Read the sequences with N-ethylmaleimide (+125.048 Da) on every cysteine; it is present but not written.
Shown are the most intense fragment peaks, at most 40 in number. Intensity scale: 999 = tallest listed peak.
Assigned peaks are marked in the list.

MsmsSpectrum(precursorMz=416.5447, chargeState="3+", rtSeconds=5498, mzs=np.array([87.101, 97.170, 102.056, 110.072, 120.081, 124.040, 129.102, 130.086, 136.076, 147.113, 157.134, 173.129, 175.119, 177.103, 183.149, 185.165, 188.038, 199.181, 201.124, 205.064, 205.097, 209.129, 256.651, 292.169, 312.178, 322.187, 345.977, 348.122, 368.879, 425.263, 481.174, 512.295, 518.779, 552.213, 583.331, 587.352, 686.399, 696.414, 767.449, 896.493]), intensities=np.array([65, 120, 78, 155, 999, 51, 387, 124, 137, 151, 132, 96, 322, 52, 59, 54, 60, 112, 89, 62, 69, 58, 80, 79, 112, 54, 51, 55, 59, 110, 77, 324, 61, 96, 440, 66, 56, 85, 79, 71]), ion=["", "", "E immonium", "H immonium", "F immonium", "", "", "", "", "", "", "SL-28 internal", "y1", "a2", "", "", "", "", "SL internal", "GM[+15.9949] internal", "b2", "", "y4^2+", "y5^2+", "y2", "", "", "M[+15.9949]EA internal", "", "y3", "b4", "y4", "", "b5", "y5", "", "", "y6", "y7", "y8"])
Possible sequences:
* FGM[+15.9949]EAIASLHR | very high, 99%
Mods: oxidation on M3
Calculated monoisotopic mass: 1246.6128 Da
Mass error: -0.5 ppm
Explained intensity: 66%
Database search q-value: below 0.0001
Measured neutral mass: 1246.612 Da
Order not shown by the fragments: F1-G2

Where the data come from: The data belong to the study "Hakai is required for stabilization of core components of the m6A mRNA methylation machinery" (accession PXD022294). The sample was obtained from Drosophila melanogaster. Sample conditions: strain: S2R+; material: cells; genotype: control knockdown (lacZ dsRNA). Proteolysis: trypsin. Measured on Q Exactive Plus (HCD).